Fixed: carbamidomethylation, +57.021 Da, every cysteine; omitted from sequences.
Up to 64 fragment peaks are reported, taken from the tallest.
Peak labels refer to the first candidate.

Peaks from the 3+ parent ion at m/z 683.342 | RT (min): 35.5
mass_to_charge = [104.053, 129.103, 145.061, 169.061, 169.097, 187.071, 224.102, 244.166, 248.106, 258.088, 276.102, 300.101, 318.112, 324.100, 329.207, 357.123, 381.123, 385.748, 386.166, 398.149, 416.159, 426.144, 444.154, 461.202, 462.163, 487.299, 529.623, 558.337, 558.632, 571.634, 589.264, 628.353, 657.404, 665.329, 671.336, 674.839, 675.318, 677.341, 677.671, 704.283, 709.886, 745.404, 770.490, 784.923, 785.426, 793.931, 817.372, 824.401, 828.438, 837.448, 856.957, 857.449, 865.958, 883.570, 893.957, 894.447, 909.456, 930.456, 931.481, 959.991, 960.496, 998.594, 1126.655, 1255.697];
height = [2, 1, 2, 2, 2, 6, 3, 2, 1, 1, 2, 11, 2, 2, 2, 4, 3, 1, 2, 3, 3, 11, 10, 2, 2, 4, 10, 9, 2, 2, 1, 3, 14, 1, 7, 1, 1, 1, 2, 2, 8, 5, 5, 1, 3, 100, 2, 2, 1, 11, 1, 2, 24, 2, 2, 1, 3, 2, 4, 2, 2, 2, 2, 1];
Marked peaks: 104.05 = imm(M), 129.10 = y1-H2O, 145.06 = int(GS), 169.06 = b2-H2O, 169.10 = int(PA), 187.07 = b2, 244.17 = y2, 276.10 = int(MGS), 300.10 = b3-H2O, 318.11 = b3, 329.21 = y6++, 357.12 = b4-H2O, 385.75 = y7++, 444.15 = b5-H2O, 461.20 = int(PAYE), 462.16 = b5, 487.30 = y4, 558.34 = y5, 589.26 = int(PAYEQ), 628.35 = y11++, 657.40 = y6, 677.34 = precursor-H2O+++, 677.67 = precursor-NH3+++, 709.89 = y12++, 745.40 = y13++, 770.49 = y7, 784.92 = y14-H2O++, 793.93 = y14++, 828.44 = y15-H2O++, 837.45 = y15++, 856.96 = y16-H2O++, 857.45 = y16-NH3++, 865.96 = y16++, 883.57 = y8, 931.48 = y17++, 959.99 = y18++, 960.50 = y18++ isotope, 998.59 = y9, 1126.66 = y10, 1255.70 = y11
Candidate sequences:
#1 EGMGSPAYEQDLIVASRPK - 0.99
Elemental formula: C88H142N24O30S | Theoretical neutral mass: 2047.0044 Da | Matched intensity: 79% | Cleavages seen: 16 of 18

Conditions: Tandem mass spectra were obtained by HCD. Origin: chemical peptide synthesis.